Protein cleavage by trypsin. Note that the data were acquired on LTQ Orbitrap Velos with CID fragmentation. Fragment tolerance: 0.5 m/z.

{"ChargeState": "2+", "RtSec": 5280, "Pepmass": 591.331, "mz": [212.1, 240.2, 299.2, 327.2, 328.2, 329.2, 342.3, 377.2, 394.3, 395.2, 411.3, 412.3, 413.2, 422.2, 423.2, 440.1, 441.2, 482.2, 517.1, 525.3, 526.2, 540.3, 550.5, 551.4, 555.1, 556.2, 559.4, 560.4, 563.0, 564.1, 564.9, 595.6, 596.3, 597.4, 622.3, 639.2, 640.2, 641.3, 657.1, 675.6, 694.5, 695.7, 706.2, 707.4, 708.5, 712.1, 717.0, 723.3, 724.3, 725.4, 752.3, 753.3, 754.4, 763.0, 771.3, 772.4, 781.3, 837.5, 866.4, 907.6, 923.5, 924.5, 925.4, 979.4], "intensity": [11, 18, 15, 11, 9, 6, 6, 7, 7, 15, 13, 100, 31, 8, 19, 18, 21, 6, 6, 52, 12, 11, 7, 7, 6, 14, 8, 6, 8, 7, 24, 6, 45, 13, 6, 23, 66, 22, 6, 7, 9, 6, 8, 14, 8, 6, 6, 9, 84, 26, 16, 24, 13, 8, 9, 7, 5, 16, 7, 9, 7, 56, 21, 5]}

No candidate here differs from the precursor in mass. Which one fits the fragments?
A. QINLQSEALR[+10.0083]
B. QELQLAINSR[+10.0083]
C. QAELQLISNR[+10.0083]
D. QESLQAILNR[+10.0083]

Candidate D, QESLQAILNR[+10.0083].

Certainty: confident
Annotation: 299.2 y2 | 412.3 y3 | 525.3 y4 | 596.3 y5 | 724.3 y6 | 837.5 y7 | 924.5 y8 | 394.3 y3-H2O | 395.2 y3-NH3 | 707.4 y6-NH3 | 440.1 b4-H2O | 441.2 b4-NH3 | 640.2 b6-NH3 | 752.3 b7-H2O | 753.3 b7-NH3 | 866.4 b8-NH3 | 413.2 y3 M+1 | 526.2 y4 M+1 | 597.4 y5 M+1 | 641.3 b6-NH3 M+1 | 708.5 y6-NH3 M+1 | 725.4 y6 M+1 | 754.4 b7-NH3 M+1 | 925.4 y8 M+1